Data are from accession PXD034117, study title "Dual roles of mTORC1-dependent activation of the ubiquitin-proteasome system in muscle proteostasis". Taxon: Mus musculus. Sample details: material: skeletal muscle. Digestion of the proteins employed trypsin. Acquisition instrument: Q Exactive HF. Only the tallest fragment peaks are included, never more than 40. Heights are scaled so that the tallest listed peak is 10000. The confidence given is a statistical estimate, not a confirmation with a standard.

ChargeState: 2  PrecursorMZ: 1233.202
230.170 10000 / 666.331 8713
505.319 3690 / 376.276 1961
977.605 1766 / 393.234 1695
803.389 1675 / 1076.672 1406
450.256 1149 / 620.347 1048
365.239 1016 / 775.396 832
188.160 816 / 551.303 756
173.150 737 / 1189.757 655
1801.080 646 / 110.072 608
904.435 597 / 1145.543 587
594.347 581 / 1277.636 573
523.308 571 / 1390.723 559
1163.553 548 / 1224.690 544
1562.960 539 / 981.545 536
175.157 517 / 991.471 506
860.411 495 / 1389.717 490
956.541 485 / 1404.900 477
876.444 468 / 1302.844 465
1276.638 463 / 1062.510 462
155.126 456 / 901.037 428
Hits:
1) [TMT6plex]-YGTDHTSATLIVK[TMT6plex]DEK[TMT6plex] 0.99
Calculated monoisotopic mass: 2464.3782 Da; Matched intensity: 87%; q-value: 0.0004; From protein: Titin (Ttn, A2ASS6); Position in protein: 1789-1804; Precursor neutral mass: 2464.389 Da
Labelled peaks:
110.072  H immonium
230.170  whole tag
365.239  a(1)
376.276  y(1)
393.234  b(1)
450.256  b(2)
505.319  y(2)
523.308  a(3)
551.303  b(3)
620.347  y(3)
666.331  b(4)
775.396  a(5)
803.389  b(5)
876.444  a(6)
904.435  b(6)
977.605  y(4)
991.471  b(7)
1062.510  b(8)
1076.672  y(5)
1145.543  b(9)-H2O
1163.553  b(9)
1189.757  y(6)
1224.690  precursor-NH3²⁺
1276.638  b(10)
1277.636  b(10) isotope
1302.844  y(7)
1389.717  b(11)
1390.723  b(11) isotope